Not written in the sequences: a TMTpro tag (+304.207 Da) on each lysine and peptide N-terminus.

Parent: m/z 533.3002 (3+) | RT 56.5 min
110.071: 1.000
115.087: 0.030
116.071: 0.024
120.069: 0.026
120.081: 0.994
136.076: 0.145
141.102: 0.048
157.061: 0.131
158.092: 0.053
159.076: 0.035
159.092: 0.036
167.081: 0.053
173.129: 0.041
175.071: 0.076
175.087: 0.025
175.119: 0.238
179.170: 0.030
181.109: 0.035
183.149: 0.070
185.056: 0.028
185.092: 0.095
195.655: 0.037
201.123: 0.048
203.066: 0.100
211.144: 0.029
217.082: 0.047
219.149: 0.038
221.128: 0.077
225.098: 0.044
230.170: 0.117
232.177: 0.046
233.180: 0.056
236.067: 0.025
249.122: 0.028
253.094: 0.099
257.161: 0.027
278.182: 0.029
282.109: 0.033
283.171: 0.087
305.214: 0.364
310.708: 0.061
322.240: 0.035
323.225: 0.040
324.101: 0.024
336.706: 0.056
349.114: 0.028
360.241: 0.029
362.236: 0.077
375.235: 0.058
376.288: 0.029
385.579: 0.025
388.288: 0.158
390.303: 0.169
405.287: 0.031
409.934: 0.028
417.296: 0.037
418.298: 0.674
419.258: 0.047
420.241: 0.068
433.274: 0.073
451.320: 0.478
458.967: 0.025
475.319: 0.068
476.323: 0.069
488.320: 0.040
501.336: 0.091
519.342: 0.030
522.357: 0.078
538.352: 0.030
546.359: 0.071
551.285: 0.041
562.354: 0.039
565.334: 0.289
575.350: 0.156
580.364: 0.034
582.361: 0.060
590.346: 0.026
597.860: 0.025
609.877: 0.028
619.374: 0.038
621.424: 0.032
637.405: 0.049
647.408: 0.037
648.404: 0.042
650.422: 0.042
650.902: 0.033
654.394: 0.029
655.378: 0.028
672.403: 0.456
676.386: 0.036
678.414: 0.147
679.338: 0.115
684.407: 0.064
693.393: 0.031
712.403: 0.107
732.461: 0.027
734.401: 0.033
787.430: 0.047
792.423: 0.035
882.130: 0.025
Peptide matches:
* IM[Oxidation]FVDPSLTVR [very strong]
Elemental formula: C66[13C]7H121N15[15N]2O20S
Error: -5.1 ppm
Bonds covered: 9 of 10
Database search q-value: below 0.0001
Neutral mass: 1596.879 Da
Order taken from the database: T9-V10
Fragment ions:
ion	m/z
imm. F	120.08
b1	418.30
y6	672.40
tag ion	305.21
b2	565.33
y1	175.12
a1	390.30
y5	575.35
b3	712.40
b2-CH4SO	501.34
a3	684.41
y3	375.24
y6++	336.71
y1-NH3	158.09
y7	787.43
b3-CH4SO	648.40
y4	488.32
y6-H2O	654.39
y6-NH3	655.38
y2-NH3	257.16

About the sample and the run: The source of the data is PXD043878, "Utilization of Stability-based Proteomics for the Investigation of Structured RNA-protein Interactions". Sample species: Homo sapiens. Sample details: strain: LNCaP; material: nuclear lysate. Proteins were subjected to digestion with trypsin. Instrument and fragmentation method: Orbitrap Exploris 480, HCD.